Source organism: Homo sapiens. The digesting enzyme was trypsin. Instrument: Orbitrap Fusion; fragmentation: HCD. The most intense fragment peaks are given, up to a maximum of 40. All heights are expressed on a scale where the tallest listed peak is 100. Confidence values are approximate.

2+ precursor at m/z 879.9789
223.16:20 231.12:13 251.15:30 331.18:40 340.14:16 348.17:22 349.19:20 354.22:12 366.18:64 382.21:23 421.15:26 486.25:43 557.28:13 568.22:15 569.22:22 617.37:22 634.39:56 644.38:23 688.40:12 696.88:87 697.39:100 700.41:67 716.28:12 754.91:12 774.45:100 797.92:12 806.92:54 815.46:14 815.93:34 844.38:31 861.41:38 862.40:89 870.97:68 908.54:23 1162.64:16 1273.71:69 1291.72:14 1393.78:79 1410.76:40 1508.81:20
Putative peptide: HLDPIRENLGKHW[Oxidation]K
Estimated confidence: 40%
Peak labels:
223.16  a2
251.15  b2
331.18  y2-H2O
340.14  int(HW[Oxidation])
348.17  b3-H2O
349.19  y2
366.18  b3
486.25  y3
696.88  b12-H2O++
697.39  y11++
754.91  y12++
797.92  b13-H2O++
806.92  b13++
870.97  parent-H2O++
1273.71  b11
1393.78  y11
1410.76  b12
1508.81  y12